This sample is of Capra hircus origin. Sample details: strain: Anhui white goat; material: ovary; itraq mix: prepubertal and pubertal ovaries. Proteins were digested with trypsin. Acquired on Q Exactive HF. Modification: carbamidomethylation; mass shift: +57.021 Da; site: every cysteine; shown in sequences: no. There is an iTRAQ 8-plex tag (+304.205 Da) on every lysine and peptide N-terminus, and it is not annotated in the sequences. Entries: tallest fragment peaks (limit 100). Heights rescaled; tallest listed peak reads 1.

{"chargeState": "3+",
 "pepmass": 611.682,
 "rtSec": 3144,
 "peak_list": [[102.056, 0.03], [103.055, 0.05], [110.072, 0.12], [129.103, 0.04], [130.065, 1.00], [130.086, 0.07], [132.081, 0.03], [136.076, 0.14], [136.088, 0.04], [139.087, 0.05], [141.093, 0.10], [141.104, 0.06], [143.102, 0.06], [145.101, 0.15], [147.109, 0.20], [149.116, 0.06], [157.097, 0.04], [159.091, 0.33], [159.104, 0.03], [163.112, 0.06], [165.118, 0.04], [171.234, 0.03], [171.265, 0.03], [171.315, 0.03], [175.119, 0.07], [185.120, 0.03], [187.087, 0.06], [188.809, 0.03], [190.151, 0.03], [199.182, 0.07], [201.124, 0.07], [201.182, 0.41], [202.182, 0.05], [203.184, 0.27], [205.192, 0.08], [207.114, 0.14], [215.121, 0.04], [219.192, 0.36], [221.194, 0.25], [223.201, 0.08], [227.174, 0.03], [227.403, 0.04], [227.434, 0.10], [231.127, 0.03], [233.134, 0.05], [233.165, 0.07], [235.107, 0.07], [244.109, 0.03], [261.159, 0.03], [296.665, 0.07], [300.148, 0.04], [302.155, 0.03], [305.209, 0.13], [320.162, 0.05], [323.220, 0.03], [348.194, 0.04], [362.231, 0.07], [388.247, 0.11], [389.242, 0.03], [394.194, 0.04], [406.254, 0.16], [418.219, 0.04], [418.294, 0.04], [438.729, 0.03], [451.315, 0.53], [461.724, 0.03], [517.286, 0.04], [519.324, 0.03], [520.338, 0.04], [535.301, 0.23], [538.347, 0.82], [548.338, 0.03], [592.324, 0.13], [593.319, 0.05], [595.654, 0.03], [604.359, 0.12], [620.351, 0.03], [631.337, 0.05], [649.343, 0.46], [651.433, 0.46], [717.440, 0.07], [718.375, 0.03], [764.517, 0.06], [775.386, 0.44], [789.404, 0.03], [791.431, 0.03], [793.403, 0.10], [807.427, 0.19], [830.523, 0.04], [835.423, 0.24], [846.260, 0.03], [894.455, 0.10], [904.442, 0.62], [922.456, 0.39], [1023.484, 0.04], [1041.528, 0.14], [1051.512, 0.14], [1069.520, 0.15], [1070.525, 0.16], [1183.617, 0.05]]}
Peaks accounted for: 451.315 -> y1 +K, 538.347 -> y2 +S, 651.433 -> y3 +L, 764.517 -> y4 +L, 406.254 -> b1 +T, 535.301 -> b2 +E, 592.324 -> b3 +G, 649.343 -> b4 +G, 835.423 -> b5 +W, 922.456 -> b6 +S, 1069.520 -> b7 +F, 520.338 -> y2-H2O, 517.286 -> b2-H2O, 631.337 -> b4-H2O, 904.442 -> b6-H2O, 1051.512 -> b7-H2O, 807.427 -> a5, 894.455 -> a6, 1041.528 -> a7, 102.056 -> imm(E), 159.091 -> imm(W), 305.209 -> intact tag, 1070.525 -> b7 13C
Putative peptide: TEGGWSFLLSK
Match confidence: 99%
PTMs: only the fixed ones
Bonds covered: 10 of 10
Neutral mass: 1832.024 Da
Order not shown by the fragments: none